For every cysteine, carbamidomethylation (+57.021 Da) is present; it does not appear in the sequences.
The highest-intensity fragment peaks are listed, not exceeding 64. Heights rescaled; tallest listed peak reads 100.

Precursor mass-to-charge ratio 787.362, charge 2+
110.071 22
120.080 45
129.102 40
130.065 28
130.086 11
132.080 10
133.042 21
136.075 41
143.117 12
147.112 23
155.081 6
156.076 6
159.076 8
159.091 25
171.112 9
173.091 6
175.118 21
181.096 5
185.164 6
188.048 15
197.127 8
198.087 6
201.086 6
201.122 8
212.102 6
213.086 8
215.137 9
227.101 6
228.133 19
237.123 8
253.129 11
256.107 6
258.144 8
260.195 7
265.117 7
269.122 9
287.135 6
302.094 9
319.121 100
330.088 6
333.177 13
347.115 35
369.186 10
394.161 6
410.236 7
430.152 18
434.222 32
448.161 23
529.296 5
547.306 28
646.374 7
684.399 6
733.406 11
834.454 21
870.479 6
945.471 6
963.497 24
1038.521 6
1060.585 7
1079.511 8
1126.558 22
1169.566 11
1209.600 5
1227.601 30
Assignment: CWTYETSVLTGEK (prob. 0.99)
Mods: only the fixed ones; Molecular formula: C69H104N16O24S; Monoisotopic mass: 1572.7130 Da; Backbone bonds with an ion: 10 of 12; Protein's organism: Phaeodactylum tricornutum; Residues the ladder does not order: C1-W2, G11-E12
Annotation: {"y1-H2O": 129.10, "y1-NH3": 130.09, "a1": 133.04, "immonium Y": 136.08, "y1": 147.11, "int TG": 159.08, "immonium W": 159.09, "int LT-H2O": 197.13, "int LT": 215.14, "int TY-CO": 237.12, "y2-H2O": 258.14, "int TY": 265.12, "a2": 319.12, "y3": 333.18, "b2": 347.12, "int TYE": 394.16, "b3-H2O": 430.15, "y4": 434.22, "b3": 448.16, "y5-H2O": 529.30, "y5": 547.31, "y6": 646.37, "y7": 733.41, "y8": 834.45, "y9": 963.50, "y10": 1126.56, "y11-H2O": 1209.60, "y11": 1227.60}

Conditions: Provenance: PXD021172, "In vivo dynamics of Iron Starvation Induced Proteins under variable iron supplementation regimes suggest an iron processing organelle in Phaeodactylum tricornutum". Origin (species): Phaeodactylum tricornutum. Recorded for this sample: material: cells. For digestion, trypsin was used. The data come from Q Exactive Plus.